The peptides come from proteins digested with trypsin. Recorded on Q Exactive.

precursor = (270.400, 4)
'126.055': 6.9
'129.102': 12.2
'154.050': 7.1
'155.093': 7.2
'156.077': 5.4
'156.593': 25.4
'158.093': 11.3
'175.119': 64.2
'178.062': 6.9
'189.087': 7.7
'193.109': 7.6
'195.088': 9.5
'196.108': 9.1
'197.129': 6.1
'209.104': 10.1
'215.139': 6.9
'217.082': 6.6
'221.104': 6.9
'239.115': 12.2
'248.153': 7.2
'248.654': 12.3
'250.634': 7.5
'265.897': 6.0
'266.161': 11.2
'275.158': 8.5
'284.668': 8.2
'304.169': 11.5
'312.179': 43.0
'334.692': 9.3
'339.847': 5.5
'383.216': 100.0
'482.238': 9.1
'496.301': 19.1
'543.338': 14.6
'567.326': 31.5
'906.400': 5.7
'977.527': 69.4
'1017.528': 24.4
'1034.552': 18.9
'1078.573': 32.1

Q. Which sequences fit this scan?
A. THKSEIAHR [0.99]

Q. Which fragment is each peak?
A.
m/z 175.119: y1
m/z 312.179: y2
m/z 156.593: y2^2+
m/z 383.216: y3
m/z 496.301: y4
m/z 248.654: y4^2+
m/z 977.527: y8
m/z 239.115: b2
m/z 158.093: y1-NH3
m/z 304.169: y5-H2O^2+
m/z 221.104: b2-H2O
m/z 265.897: parent-H2O^4+
m/z 1078.573: parent
m/z 189.087: int(SE-CO)
m/z 209.104: int(AH)
m/z 217.082: int(SE)
m/z 266.161: int(HK)
m/z 482.238: int(HKSE)

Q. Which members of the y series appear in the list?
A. y1, y2, y3, y4 and y8.